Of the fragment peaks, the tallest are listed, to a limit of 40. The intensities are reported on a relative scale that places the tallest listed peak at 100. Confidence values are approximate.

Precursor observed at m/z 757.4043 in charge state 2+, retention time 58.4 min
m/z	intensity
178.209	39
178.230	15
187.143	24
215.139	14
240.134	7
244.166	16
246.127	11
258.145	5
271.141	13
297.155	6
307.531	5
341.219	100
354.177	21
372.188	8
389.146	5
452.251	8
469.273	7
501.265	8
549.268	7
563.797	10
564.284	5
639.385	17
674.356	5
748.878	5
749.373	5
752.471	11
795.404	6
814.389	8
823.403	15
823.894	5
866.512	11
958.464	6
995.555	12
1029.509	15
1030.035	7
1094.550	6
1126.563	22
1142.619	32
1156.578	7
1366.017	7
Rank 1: EK[GG]FENLGIQPPK
Conf.: near certain
PTMs: a diglycine remnant of ubiquitin on K2 | Matched intensity: 46% | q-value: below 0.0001 | From protein: 26S proteasome regulatory subunit 6A (PSMC3, P17980) | Observed mass: 1512.794 Da
Matched peaks: 244.17 y2, 341.22 y3, 354.18 b2-H2O, 372.19 b2, 452.25 y4-NH3, 469.27 y4, 639.39 y6, 752.47 y7, 866.51 y8, 995.56 y9, 1142.62 y10, 1156.58 b9-NH3

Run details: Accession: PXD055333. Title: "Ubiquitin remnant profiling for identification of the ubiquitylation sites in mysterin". Derived from Homo sapiens. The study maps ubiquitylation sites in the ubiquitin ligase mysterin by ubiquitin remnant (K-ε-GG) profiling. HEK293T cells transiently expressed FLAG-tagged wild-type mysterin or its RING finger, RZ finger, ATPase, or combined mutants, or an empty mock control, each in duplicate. Conditions of this sample: strain: HEK293T; material: cells; genotype: mysterin RING finger mutant (H4014N) overexpression; extract: K-ε-GG ubiquitin remnant peptide enrichment. Proteins were cut into peptides with trypsin. Spectra were acquired by HCD fragmentation; the instrument was Orbitrap Fusion Lumos.